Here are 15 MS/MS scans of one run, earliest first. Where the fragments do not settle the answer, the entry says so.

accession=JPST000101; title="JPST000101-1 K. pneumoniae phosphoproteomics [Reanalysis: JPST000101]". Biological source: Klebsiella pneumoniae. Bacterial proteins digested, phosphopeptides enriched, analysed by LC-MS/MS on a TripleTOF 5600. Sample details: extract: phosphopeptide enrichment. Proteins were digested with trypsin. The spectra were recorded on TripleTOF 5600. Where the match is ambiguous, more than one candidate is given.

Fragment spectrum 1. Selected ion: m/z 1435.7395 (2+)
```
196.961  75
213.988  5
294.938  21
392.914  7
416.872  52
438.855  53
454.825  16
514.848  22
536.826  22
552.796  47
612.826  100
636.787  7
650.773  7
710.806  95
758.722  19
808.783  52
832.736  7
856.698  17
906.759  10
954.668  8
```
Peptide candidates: unidentified
Neutral mass: 2869.464 Da

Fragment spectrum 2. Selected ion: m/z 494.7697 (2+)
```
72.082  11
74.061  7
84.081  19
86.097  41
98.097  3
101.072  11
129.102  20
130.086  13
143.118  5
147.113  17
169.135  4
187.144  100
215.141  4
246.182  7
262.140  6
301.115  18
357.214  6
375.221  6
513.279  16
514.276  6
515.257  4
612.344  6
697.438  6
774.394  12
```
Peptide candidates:
- TLNDAVEVK: fair
Neutral mass: 987.525 Da
What each peak is:
```
72.082  11 <Imm-V>
74.061  7 <a1>
84.081  19 <Imm-K-NH3>
86.097  41 <Imm-L/I>
98.097  3 <?>
101.072  11 <?>
129.102  20 <y1-H2O>
130.086  13 <y1-NH3>
143.118  5 <?>
147.113  17 <y1>
169.135  4 <?>
187.144  100 <a2>
215.141  4 <b2>
246.182  7 <y2>
262.140  6 <?>
301.115  18 <internal NDA>
357.214  6 <y3-H2O>
375.221  6 <y3>
513.279  16 <?>
514.276  6 <?>
515.257  4 <?>
612.344  6 <?>
697.438  6 <?>
774.394  12 <y7>
```

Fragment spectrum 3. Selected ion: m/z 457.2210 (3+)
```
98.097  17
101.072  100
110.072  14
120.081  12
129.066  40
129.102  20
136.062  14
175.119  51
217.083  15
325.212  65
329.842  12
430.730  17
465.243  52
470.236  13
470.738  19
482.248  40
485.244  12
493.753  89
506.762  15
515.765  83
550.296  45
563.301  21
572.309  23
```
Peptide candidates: no confident match
Neutral mass: 1368.641 Da

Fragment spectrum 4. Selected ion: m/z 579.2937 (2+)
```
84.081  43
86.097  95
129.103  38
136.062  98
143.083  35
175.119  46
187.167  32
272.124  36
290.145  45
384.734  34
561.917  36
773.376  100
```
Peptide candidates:
- AAELTAVPDDR: firm
Modifications: none
Cleavages seen: 5 of 10
Neutral mass: 1156.573 Da
Stretches of unproven order: T5-D9
What each peak is:
```
84.081  43 <?>
86.097  95 <Imm-L/I>
129.103  38 <?>
136.062  98 <?>
143.083  35 <b2>
175.119  46 <y1>
187.167  32 <?>
272.124  36 <b3>
290.145  45 <y2>
384.734  34 <?>
561.917  36 <?>
773.376  100 <y7>
```

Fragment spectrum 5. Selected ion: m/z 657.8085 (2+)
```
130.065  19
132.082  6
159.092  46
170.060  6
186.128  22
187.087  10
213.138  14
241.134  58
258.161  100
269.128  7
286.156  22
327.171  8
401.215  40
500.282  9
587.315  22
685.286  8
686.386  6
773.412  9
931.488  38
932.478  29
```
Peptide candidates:
- WVSASVSVGS(ph)QK: firm
Modifications: phosphorylation on S10
Cleavages seen: 2 of 11
Neutral mass: 1313.602 Da
Stretches of unproven order: W1-V2, S3-V6, S7-K12
What each peak is:
```
130.065  19 <?>
132.082  6 <?>
159.092  46 <Imm-W>
170.060  6 <?>
186.128  22 <?>
187.087  10 <?>
213.138  14 <?>
241.134  58 <?>
258.161  100 <a2>
269.128  7 <?>
286.156  22 <b2>
327.171  8 <?>
401.215  40 <y4-H3PO4>
500.282  9 <y5-H3PO4>
587.315  22 <y6-H3PO4>
685.286  8 <y6>
686.386  6 <y7-H3PO4>
773.412  9 <y8-H3PO4>
931.488  38 <y10-H3PO4>
932.478  29 <?>
```

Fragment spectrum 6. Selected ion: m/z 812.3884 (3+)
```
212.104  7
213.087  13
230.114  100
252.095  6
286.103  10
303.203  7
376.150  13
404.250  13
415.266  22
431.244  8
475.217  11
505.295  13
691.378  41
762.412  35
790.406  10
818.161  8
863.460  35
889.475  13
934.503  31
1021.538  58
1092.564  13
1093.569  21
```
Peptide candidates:
- KTGKPDYVTDS(ph)AASATAWTTGVK: tentative
- KTGKPDYVT(ph)DSAASATAWTTGVK: tentative
Localization is not certain.
Neutral mass: 2434.143 Da
What each peak is (first sequence):
```
212.104  7 <internal AAS-H2O>
213.087  13 <internal PD>
230.114  100 <internal AAS>
252.095  6 <?>
286.103  10 <?>
303.203  7 <y3>
376.150  13 <internal PDY>
404.250  13 <y4>
415.266  22 <b4>
431.244  8 <?>
475.217  11 <internal PDYV>
505.295  13 <y5>
691.378  41 <y6>
762.412  35 <y7>
790.406  10 <b7>
818.161  8 <?>
863.460  35 <y8>
889.475  13 <b8>
934.503  31 <y9>
1021.538  58 <y10>
1092.564  13 <y11>
1093.569  21 <?>
```

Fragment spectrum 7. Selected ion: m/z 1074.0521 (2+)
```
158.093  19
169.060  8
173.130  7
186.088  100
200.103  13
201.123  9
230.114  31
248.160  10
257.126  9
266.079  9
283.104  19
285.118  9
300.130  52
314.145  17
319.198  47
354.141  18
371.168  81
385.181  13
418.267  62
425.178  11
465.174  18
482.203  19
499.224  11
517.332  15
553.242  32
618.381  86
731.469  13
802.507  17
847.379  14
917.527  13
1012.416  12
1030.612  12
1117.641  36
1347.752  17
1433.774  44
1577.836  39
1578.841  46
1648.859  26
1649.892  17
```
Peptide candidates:
- NAQDTKATQDATNAVSLASLK: tentative
Neutral mass: 2146.090 Da
What each peak is:
```
158.093  19 <a2>
169.060  8 <b2-NH3>
173.130  7 <?>
186.088  100 <b2>
200.103  13 <?>
201.123  9 <?>
230.114  31 <?>
248.160  10 <?>
257.126  9 <?>
266.079  9 <?>
283.104  19 <?>
285.118  9 <?>
300.130  52 <?>
314.145  17 <b3>
319.198  47 <?>
354.141  18 <?>
371.168  81 <?>
385.181  13 <?>
418.267  62 <y4>
425.178  11 <?>
465.174  18 <?>
482.203  19 <?>
499.224  11 <?>
517.332  15 <?>
553.242  32 <?>
618.381  86 <y6>
731.469  13 <?>
802.507  17 <?>
847.379  14 <?>
917.527  13 <?>
1012.416  12 <?>
1030.612  12 <?>
1117.641  36 <?>
1347.752  17 <?>
1433.774  44 <?>
1577.836  39 <?>
1578.841  46 <?>
1648.859  26 <?>
1649.892  17 <?>
```

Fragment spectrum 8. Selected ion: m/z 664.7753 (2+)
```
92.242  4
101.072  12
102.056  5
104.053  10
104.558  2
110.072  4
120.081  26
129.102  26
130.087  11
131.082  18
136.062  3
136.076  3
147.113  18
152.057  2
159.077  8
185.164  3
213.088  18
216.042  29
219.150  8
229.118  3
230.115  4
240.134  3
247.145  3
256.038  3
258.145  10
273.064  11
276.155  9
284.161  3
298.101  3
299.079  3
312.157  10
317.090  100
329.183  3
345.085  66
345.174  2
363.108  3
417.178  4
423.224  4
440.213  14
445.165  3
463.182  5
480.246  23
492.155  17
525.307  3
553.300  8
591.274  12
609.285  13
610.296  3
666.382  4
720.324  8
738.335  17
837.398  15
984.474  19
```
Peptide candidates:
- TY(ph)FVEEGFEK: firm
Modifications: phosphorylation on Y2
Cleavages seen: 8 of 9
Species: Klebsiella pneumoniae
Neutral mass: 1327.536 Da
Stretches of unproven order: T1-Y2
What each peak is:
```
92.242  4 <?>
101.072  12 <?>
102.056  5 <Imm-E>
104.053  10 <?>
104.558  2 <?>
110.072  4 <?>
120.081  26 <Imm-F>
129.102  26 <y1-H2O>
130.087  11 <y1-NH3>
131.082  18 <?>
136.062  3 <?>
136.076  3 <Imm-Y>
147.113  18 <y1>
152.057  2 <?>
159.077  8 <?>
185.164  3 <?>
213.088  18 <?>
216.042  29 <Imm-Y(ph)>
219.150  8 <internal FV-CO>
229.118  3 <internal VE>
230.115  4 <?>
240.134  3 <?>
247.145  3 <internal FV>
256.038  3 <?>
258.145  10 <y2-H2O>
273.064  11 <?>
276.155  9 <y2>
284.161  3 <?>
298.101  3 <?>
299.079  3 <?>
312.157  10 <?>
317.090  100 <a2>
329.183  3 <?>
345.085  66 <b2>
345.174  2 <?>
363.108  3 <?>
417.178  4 <?>
423.224  4 <y3>
440.213  14 <?>
445.165  3 <?>
463.182  5 <internal EEGF>
480.246  23 <y4>
492.155  17 <b3>
525.307  3 <?>
553.300  8 <?>
591.274  12 <y5-H2O>
609.285  13 <y5>
610.296  3 <?>
666.382  4 <?>
720.324  8 <y6-H2O>
738.335  17 <y6>
837.398  15 <y7>
984.474  19 <y8>
```

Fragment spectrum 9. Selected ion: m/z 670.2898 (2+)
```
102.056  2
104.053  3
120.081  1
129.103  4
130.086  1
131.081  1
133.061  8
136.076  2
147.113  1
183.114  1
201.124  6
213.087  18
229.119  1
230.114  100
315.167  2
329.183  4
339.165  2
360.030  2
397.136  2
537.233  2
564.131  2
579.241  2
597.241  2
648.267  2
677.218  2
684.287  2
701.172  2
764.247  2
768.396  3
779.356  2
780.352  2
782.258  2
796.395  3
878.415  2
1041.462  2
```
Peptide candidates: no reliable match
Neutral mass: 1338.565 Da

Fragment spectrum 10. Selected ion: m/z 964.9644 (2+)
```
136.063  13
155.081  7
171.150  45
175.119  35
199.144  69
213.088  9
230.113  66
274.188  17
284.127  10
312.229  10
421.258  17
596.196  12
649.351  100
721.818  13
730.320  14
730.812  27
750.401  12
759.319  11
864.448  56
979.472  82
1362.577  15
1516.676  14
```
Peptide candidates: no peptide assigned
Neutral mass: 1927.914 Da

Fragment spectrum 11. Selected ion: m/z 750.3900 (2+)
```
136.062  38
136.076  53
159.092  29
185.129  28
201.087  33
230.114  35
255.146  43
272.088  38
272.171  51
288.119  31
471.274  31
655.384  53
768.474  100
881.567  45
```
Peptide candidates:
- DSSEAELLALAQPR: good
Modifications: none
Cleavages seen: 5 of 13
Species: Klebsiella pneumoniae
Neutral mass: 1498.765 Da
Stretches of unproven order: D1-E6, A9-L10, A11-Q12, P13-R14
What each peak is:
```
136.062  38 <?>
136.076  53 <?>
159.092  29 <?>
185.129  28 <internal LA>
201.087  33 <internal EA>
230.114  35 <?>
255.146  43 <y2-NH3>
272.088  38 <b3-H2O>
272.171  51 <y2>
288.119  31 <internal SEA>
471.274  31 <y4>
655.384  53 <y6>
768.474  100 <y7>
881.567  45 <y8>
```

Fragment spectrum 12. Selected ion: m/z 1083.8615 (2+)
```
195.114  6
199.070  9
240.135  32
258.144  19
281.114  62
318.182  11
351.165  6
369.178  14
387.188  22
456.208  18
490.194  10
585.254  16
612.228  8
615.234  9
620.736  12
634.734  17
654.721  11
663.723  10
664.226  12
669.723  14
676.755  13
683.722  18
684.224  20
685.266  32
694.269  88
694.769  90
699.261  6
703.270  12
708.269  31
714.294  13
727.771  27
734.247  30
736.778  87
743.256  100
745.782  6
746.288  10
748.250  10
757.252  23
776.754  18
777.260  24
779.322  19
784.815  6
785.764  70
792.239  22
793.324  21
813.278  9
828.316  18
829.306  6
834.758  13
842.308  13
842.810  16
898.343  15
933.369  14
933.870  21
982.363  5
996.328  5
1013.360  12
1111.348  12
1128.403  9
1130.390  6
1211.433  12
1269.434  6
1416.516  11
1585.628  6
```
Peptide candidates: unidentified
Neutral mass: 2165.708 Da

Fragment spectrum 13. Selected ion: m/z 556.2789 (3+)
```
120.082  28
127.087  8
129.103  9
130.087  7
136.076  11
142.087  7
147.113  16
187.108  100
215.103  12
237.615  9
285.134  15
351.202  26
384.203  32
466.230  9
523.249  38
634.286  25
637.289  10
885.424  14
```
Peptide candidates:
- SVRTTC(cam)SSSPSAWIK: tentative
Neutral mass: 1665.815 Da
What each peak is:
```
120.082  28 <?>
127.087  8 <?>
129.103  9 <y1-H2O>
130.087  7 <y1-NH3>
136.076  11 <?>
142.087  7 <?>
147.113  16 <y1>
187.108  100 <b2>
215.103  12 <?>
237.615  9 <?>
285.134  15 <?>
351.202  26 <y6++>
384.203  32 <?>
466.230  9 <?>
523.249  38 <b10-H2O++>
634.286  25 <?>
637.289  10 <?>
885.424  14 <?>
```

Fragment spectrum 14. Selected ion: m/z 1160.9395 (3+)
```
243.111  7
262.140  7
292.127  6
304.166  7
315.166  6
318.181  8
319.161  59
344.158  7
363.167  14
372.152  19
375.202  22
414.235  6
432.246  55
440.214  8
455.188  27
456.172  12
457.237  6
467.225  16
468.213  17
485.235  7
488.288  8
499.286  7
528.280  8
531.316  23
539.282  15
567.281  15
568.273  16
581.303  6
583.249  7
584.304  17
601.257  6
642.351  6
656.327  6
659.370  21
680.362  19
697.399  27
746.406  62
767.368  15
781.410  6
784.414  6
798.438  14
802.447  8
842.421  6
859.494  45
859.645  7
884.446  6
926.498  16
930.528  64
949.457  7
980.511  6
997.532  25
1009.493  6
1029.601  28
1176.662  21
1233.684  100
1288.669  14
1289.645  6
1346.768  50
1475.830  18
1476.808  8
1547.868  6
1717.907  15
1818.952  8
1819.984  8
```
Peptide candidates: unknown
Neutral mass: 3479.797 Da

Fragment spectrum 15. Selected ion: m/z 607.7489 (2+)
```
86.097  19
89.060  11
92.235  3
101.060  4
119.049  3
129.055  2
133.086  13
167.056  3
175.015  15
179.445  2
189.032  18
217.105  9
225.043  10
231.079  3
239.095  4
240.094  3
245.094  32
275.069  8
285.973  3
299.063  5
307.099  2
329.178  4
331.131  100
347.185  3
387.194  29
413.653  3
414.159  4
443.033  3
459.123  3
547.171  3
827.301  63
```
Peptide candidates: no confident match
Neutral mass: 1213.483 Da